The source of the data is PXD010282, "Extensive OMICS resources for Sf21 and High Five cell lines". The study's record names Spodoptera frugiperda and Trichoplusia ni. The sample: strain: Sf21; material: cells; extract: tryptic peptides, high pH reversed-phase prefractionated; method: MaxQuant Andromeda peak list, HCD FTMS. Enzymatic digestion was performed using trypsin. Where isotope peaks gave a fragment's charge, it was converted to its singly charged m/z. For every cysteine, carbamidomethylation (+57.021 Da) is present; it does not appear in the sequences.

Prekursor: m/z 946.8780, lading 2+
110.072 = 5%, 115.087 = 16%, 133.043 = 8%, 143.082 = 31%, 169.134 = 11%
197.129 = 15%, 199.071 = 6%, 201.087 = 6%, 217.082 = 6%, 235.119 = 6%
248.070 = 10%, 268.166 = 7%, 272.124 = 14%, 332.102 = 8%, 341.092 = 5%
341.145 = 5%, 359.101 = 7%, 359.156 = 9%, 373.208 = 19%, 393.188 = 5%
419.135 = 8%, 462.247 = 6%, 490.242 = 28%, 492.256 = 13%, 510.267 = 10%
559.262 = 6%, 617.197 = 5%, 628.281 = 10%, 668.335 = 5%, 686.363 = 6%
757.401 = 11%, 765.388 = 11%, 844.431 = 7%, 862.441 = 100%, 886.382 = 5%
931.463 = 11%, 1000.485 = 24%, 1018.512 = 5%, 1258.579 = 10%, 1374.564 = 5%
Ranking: {"AAESCGNSSS[+79.9663]PPSAHPVAS": "90%"}
Modified residues: phosphorylation on S10
Formula: C72H114N23O33PS
Monoisotopic mass: 1891.7408 Da
Bonds covered: 9 of 18
Observed mass: 1891.741 Da
Order not fixed by the main ion series: G6-S10, S13-A14, P16-S19
Explained peaks:
862.441: y9
143.082: b2
490.242: PPSAH internal
373.208: y4
115.087: a2
197.129: PV internal
272.124: b3
492.256: y5-H2O
169.134: PV-CO internal
765.388: y8
931.463: y10-H3PO4
248.070: SC internal
510.267: y5
359.156: b4
419.135: SCGN internal
133.043: C(cam) immonium
332.102: CGN internal
268.166: PVA internal
844.431: y9-H2O
199.071: ES-H2O internal
217.082: ES internal
235.119: HP internal
201.087: AE internal
1374.564: y14
110.072: H immonium
341.145: b4-H2O
668.335: y7
393.188: PSAH internal